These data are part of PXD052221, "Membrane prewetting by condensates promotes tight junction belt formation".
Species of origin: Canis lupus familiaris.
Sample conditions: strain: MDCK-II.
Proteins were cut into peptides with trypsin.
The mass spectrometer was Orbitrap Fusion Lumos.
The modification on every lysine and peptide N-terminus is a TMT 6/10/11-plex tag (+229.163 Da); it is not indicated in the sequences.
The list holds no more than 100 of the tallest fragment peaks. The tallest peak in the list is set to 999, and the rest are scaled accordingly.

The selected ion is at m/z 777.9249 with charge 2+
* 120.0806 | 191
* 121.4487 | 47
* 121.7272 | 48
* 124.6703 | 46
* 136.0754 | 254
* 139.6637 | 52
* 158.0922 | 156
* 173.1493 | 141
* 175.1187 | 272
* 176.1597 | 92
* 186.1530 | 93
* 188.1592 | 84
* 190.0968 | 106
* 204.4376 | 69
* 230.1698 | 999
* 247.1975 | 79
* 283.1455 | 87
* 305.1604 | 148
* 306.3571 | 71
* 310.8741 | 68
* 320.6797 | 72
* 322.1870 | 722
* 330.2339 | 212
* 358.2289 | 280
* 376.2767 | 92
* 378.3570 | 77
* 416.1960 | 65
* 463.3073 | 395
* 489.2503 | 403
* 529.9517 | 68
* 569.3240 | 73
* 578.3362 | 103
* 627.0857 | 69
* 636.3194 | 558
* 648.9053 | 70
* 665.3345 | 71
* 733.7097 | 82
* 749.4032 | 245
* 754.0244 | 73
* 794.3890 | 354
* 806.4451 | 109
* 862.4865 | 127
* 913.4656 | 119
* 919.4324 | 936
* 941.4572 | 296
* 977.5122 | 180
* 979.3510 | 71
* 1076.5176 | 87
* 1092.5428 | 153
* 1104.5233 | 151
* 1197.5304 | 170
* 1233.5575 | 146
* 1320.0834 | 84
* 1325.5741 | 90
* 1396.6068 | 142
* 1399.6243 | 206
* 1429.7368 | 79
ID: GSDFLIDDSK
P(correct): 0.99
Modified residues: only the fixed ones | Calculated monoisotopic mass: 1553.8343 Da | Precursor error: +0.6 ppm | Precursor neutral mass: 1553.835 Da | Residues whose order the peaks leave open: G1-D3
Annotation: 120.0806: immonium F, 230.1698: cleaved tag, 376.2767: y1, 463.3073: y2, 489.2503: b3, 578.3362: y3, 636.3194: b4, 749.4032: b5, 806.4451: y5, 862.4865: b6, 977.5122: b7, 1092.5428: b8